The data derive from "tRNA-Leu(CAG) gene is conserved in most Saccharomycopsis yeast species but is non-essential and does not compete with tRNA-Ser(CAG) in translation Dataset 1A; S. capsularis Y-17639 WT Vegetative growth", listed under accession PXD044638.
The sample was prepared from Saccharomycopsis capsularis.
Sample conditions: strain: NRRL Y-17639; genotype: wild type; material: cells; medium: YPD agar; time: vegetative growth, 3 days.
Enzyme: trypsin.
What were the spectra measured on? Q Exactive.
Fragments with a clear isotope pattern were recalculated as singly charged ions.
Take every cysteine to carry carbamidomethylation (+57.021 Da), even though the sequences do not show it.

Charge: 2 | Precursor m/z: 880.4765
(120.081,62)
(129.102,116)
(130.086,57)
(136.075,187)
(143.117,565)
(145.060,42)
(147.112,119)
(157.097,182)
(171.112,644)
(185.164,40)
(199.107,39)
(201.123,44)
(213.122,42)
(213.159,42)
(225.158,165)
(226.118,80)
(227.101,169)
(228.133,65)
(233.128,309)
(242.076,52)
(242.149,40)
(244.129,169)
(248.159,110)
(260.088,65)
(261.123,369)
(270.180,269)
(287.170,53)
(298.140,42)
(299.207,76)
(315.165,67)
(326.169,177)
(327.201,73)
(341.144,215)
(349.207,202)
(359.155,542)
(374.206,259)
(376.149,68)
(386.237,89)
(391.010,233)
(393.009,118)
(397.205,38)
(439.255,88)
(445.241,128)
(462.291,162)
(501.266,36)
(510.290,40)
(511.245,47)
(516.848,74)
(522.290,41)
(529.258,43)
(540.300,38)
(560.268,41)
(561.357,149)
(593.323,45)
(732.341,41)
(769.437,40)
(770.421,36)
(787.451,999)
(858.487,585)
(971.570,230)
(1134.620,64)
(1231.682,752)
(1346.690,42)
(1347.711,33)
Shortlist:
1) GIVGSDPYLAPEVLTTK, probability 99%
Molecular formula: C80H130N18O26 | Calculated mass: 1758.9404 Da | Explained intensity: 84% | Cleavages seen: 12 of 16 | Order taken from the database: G1-I2, S5-D6, P7-Y8, P11-E12
Assignments:
787.451,y7
1231.682,y11
171.112,b2
858.487,y8
143.117,a2
359.155,int. VGSD
261.123,int. PY
233.128,int. PY-CO
270.180,b3
374.206,int. PYL
971.570,y9
349.207,y3
136.075,imm Y
157.097,int. VG
326.169,int. PEV
227.101,int. PE
244.129,int. VGS
462.291,y4
561.357,y5
445.241,int. PYLA
147.112,y1
129.102,y1-H2O
248.159,y2
439.255,int. PEVL
226.118,int. VGS-H2O
299.207,a4
327.201,b4
376.149,int. DPY
260.088,int. GSD
130.086,y1-NH3
242.076,int. GSD-H2O
511.245,b6-H2O
529.258,b6
298.140,int. APE
213.159,int. IV
145.060,int. GS
769.437,y7-H2O
185.164,int. IV-CO
199.107,int. PE-CO
540.300,int. PEVLT
397.205,int. APEV
770.421,y7-NH3
501.266,a6